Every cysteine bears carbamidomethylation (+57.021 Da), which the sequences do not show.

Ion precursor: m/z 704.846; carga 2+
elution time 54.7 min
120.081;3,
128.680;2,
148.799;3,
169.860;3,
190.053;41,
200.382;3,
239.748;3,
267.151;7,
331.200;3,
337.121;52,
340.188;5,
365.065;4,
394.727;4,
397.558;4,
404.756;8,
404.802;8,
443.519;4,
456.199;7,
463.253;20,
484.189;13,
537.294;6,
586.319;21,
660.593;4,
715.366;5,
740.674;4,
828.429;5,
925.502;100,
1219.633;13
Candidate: (ac)-M(ox)FFPLEPSAPSK
Confidence: 0.99
Modifications: acetylation on the N-terminus and oxidation on M1
Calculated monoisotopic mass: 1407.6744 Da
Explained intensity: 80%
Bond coverage: 6 of 11
From protein: Bestrophin-1 (BEST1, O76090)
Location: 477-488
Species: Homo sapiens
Neutral mass: 1407.677 Da
Residues the ladder does not order: P4-L5, P7-A9, P10-K12
Assignments:
- 331.200: y3
- 586.319: y6
- 715.366: y7
- 925.502: y9
- 463.253: y9++
- 1219.633: y11
- 190.053: b1
- 337.121: b2
- 484.189: b3
- 456.199: a3
- 340.188: int PLE
- 120.081: imm(F)

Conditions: The sample was sourced from Homo sapiens. Frag. method: HCD.